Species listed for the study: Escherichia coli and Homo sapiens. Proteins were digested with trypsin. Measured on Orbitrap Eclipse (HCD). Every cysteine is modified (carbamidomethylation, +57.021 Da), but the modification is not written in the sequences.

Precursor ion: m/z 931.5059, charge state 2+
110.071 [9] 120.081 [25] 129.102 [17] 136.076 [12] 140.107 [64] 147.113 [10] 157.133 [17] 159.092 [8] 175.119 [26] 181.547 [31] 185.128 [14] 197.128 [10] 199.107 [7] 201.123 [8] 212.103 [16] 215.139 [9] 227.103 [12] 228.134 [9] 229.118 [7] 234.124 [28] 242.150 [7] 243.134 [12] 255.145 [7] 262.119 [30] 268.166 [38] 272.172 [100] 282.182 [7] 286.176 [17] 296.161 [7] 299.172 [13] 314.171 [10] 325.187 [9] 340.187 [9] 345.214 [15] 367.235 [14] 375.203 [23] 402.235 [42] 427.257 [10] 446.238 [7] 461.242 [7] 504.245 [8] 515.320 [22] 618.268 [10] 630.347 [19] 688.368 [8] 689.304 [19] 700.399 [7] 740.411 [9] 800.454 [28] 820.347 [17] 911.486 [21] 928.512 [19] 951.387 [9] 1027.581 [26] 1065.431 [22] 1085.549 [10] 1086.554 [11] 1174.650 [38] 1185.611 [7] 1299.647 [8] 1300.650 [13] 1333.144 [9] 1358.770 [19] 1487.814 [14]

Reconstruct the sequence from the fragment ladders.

Precursor neutral mass is 1860.997 Da (m/z 931.5059, charge state 2+).

The y-ion series, read from the C-terminus, with a start of 19.018 (water plus a proton):
y1 147.113: +128.095 = K
y3 345.214: +198.101 = a gap, perhaps P + T
y4 402.235: +57.021 = G
y5 515.320: +113.085 = L/I
y6 630.347: +115.027 = D
y8 800.454: +170.107 = a gap, perhaps A + V, or G + L/I
y9 928.512: +128.058 = Q
y10 1027.581: +99.069 = V
y11 1174.650: +147.069 = F
y ion 1358.770: +184.120 = a gap, perhaps A + L/I
y ion 1487.814: +129.044 = E
MH+ minus the last y ion: 374.19 = a stretch that the mass alone does not identify

b series from the N-terminal end, starting value H+ (1.007):
b2 262.119: +261.112 = a gap, perhaps F + N
b3 375.203: +113.084 = L/I
b4 504.245: +129.042 = E
b ion 688.368: +184.123 = a gap, perhaps A + L/I

Combined: [261.112 Da]LE[184.123 Da]FVQ[170.107 Da]DLG[198.101 Da]K. These steps give only the mass of each gap. L = Leu or Ile.

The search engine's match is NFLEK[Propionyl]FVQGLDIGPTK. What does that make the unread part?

The gap of 261.112 is NF, calculated 261.111.
The gap of 184.123 is K[Propionyl], calculated 184.121.
The gap of 170.107 is GL, calculated 170.106.
The gap of 198.101 is PT, calculated 198.100.
Peptide mass: 1860.999 Da (calculated).

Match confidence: very likely
Fragment ions:
ion	m/z
y1	147.113
y3	345.214
y4	402.235
y5	515.320
y6	630.347
y8	800.454
y9	928.512
y10	1027.581
y11	1174.650
y12	1358.770
y13	1487.814
b2	262.119
b3	375.203
b4	504.245
b5	688.368
y1-H2O	129.102
y9-NH3	911.486
a2	234.124
internal IGP	268.166
internal QGL	299.172
internal LEK[Propionyl]	427.257
internal EK[Propionyl]F	461.242
imm. F	120.081